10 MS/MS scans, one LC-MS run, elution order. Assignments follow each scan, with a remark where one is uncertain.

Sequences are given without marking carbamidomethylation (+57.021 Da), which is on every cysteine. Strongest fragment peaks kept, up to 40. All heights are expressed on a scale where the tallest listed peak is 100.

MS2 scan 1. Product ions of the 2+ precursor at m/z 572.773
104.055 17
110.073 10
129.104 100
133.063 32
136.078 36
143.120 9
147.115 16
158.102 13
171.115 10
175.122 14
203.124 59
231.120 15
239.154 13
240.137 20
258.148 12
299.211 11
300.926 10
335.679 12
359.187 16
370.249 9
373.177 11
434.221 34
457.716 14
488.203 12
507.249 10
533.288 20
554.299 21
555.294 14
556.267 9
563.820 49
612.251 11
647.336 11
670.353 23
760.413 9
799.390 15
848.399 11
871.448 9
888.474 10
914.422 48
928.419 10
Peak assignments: 203.124 a2; 914.422 y7; 434.221 y3; 670.353 y5; 533.288 y4; 104.055 imm(M); 359.187 y2-H2O; 799.390 y6; 231.120 b2; 175.122 y1; 457.716 y7^2+; 335.679 y5^2+; 612.251 b5; 110.073 imm(H); 507.249 y8^2+
Top hit: MVDEHVGW[+15.9949]R
Posterior probability: 75%
Other contenders: none

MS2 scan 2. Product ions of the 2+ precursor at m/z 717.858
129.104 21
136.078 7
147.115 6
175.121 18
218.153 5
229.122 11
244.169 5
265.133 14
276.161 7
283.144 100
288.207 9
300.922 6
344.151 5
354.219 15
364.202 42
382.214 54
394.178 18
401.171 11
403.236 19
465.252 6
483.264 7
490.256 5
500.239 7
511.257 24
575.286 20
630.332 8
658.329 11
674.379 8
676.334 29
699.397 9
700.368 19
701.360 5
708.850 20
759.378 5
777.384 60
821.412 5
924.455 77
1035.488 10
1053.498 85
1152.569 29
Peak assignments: 283.144 b3; 1053.498 y9; 924.455 y8; 777.384 y7; 382.214 b4; 364.202 b4-H2O; 676.334 y6; 1152.569 y10; 511.257 b5; 575.286 y5; 708.850 prec-H2O^2+; 403.236 y3; 175.121 y1; 354.219 a4; 265.133 b3-H2O; 658.329 b6; 401.171 internal GDVE; 229.122 internal VE; 1035.488 y9-H2O; 630.332 a6; 483.264 a5; 759.378 b7; 344.151 internal DVE
Top hit: D[-18.0106]GKVEFTTGDVER
Posterior probability: 85%
Other contenders: none
PTMs: dehydration on D1 | Calculated mass: 1433.6787 Da | Backbone bonds with an ion: 8 of 12 | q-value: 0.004

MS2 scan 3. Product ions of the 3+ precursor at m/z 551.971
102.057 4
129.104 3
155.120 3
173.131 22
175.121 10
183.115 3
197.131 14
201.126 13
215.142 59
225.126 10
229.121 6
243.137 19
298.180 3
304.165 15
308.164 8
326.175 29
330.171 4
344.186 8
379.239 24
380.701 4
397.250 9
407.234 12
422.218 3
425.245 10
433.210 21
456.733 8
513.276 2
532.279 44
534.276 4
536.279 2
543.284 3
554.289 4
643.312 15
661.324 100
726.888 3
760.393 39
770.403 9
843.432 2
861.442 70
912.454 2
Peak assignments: none made
Top hit: none found

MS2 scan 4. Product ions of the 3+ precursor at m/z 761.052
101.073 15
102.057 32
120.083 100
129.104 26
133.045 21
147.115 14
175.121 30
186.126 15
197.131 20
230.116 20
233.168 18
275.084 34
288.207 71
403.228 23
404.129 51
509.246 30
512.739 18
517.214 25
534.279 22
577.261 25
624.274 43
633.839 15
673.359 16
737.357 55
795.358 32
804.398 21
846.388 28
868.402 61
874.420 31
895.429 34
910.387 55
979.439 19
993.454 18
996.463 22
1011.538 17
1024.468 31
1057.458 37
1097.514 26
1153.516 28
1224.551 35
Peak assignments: 868.402 y7; 737.357 y6; 404.129 b3; 624.274 y5; 275.084 b2; 102.057 imm(E); 509.246 y4; 129.104 y1-H2O; 1097.514 y9; 517.214 b4; 996.463 y8; 804.398 y7-CH4SO; 133.045 a1; 979.439 y8-NH3; 1011.538 b9; 673.359 y6-CH4SO; 101.073 imm(Q); 633.839 b12-H2O^2+; 147.115 y1
Top hit: CNELGKPVITATQMLDSM[+15.9949]QK at M+1
Posterior probability: 99%
Other contenders: none
PTMs: oxidation on M18 | Calculated mass: 2279.0960 Da | Backbone bonds with an ion: 11 of 19 | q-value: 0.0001

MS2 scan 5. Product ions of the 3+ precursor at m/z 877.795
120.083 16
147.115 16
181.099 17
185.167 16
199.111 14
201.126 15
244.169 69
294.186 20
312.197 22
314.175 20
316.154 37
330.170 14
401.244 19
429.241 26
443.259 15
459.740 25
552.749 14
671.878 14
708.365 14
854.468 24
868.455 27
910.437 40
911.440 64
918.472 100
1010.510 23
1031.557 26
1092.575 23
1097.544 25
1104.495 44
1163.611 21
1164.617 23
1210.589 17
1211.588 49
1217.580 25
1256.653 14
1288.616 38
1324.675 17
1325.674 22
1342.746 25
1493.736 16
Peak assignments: 918.472 y8; 1104.495 b10; 1288.616 b12; 1031.557 y9; 1217.580 b11; 1342.746 y12; 459.740 y8^2+; 854.468 y8-CH4SO; 312.197 internal PTI; 294.186 internal PTI-H2O; 147.115 y1; 330.170 internal LSE; 552.749 b10^2+; 671.878 y12^2+
Top hit: ATMHYLSENGIAPTILPGDM[+15.9949]ELLK at M+1
Posterior probability: 80%
Other contenders: ATMHYLSENGIAPTILP[+15.9949]GDMELLK at M+1 10%
Too few site-determining ions to place the modification firmly.

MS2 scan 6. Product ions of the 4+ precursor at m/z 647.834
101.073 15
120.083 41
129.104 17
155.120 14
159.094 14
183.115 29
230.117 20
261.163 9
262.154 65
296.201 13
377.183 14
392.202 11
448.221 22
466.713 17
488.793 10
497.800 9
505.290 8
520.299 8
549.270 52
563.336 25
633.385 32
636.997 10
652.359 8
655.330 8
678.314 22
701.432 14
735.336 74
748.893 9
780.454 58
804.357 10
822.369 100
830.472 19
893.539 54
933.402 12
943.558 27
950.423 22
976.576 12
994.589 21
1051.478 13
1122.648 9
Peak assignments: none made
Top hit: unidentified

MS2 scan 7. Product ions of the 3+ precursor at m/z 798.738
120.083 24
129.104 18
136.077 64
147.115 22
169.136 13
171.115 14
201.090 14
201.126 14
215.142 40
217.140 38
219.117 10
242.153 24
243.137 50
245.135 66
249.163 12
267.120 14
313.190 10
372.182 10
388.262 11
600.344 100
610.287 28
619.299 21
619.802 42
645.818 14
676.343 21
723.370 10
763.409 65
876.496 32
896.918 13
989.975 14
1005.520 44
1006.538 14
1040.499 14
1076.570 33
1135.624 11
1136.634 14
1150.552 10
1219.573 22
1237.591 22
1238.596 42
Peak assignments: 600.344 y5; 763.409 y6; 136.077 imm(Y); 243.137 b2; 215.142 a2; 1076.570 y9; 876.496 y7; 610.287 b11^2+; 120.083 imm(F); 242.153 internal LQ; 1219.573 b11; 147.115 y1; 129.104 y1-H2O; 171.115 internal VA; 201.090 internal AE; 388.262 y3; 372.182 b3
Top hit: LEEN[+0.9840]GKEVFGDVAELYPDLQK
Posterior probability: 85%
Other contenders: none
PTMs: deamidation on N4 | Calculated mass: 2393.1638 Da | Backbone bonds with an ion: 9 of 20 | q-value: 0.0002

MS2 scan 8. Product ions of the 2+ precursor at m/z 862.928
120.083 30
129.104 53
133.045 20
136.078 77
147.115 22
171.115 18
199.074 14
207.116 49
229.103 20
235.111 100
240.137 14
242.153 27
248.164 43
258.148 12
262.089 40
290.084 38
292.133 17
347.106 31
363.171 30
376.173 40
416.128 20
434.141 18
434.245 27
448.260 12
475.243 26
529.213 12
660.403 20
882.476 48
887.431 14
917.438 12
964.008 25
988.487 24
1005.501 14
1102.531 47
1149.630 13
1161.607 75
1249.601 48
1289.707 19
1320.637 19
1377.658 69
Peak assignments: 235.111 b2; 136.078 imm(Y); 1377.658 y12; 129.104 y1-H2O; 207.116 a2; 1249.601 y10; 1102.531 y9; 248.164 y2; 363.171 internal FNT; 120.083 imm(F); 242.153 internal AIG; 434.245 y3; 988.487 y8; 147.115 y1; 1320.637 y11; 171.115 internal IG; 199.074 internal TN[-17.0265]; 887.431 y7
Top hit: YAIGAFNTN[-17.0265]NLEWTK
Posterior probability: 40%
Other contenders: YAIGAFNTNN[-17.0265]LEWTK 30%
Too few site-determining ions to place the modification firmly.

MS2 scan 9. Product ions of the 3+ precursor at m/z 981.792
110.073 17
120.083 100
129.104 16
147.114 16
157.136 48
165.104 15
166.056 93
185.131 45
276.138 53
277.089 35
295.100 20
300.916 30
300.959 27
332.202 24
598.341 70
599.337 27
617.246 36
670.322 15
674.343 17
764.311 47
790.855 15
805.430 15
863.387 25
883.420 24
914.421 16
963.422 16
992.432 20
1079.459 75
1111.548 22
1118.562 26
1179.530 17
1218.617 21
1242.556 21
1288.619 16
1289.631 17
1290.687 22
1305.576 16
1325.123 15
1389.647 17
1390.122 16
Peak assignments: 120.083 imm(F); 166.056 y1; 1079.459 y9; 276.138 internal FQ; 157.136 a2; 764.311 y6; 185.131 b2; 617.246 y5; 277.089 y2-H2O; 863.387 y7; 332.202 b3; 1290.687 b11; 992.432 y8; 295.100 y2; 110.073 imm(H); 674.343 b6-H2O; 805.430 b7
Top hit: ALFQTMLDKLEEDDDVSEVFHNAEM[+15.9949] at M+1
Posterior probability: 90%
Other contenders: none
PTMs: oxidation on M25 | Calculated mass: 2941.2998 Da | Backbone bonds with an ion: 11 of 24 | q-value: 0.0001

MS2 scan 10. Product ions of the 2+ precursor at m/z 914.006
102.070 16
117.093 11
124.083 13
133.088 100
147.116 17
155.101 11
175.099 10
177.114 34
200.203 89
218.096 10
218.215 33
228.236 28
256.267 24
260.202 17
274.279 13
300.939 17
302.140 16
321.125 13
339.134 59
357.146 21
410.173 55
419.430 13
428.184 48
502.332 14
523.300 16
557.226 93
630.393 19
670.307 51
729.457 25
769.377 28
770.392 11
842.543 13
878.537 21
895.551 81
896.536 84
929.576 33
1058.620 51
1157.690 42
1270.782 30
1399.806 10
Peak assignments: 557.226 b6; 339.134 b4-H2O; 410.173 b5-H2O; 1058.620 y9; 670.307 b7; 428.184 b5; 1157.690 y10; 929.576 y8; 1270.782 y11; 769.377 b8; 729.457 y6; 357.146 b4; 630.393 y5; 147.116 y1; 260.202 y2; 302.140 internal TAE; 502.332 y4; 842.543 y7; 1399.806 y12
Top hit: GN[-17.0265]TTAELVESLVQEIIK
Posterior probability: 70%
Other contenders: none

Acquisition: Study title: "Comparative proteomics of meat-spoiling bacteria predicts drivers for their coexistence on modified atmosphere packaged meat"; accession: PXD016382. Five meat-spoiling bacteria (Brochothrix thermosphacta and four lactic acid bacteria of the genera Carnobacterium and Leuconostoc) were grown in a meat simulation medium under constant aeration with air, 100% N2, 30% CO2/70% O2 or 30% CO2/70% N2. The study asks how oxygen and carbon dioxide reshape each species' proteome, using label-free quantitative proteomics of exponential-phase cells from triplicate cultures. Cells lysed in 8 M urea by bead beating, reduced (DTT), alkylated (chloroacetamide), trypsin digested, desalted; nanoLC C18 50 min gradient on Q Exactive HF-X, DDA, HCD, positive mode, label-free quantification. Digestion enzyme: trypsin. Instrument = Q Exactive HF-X; fragmentation = HCD.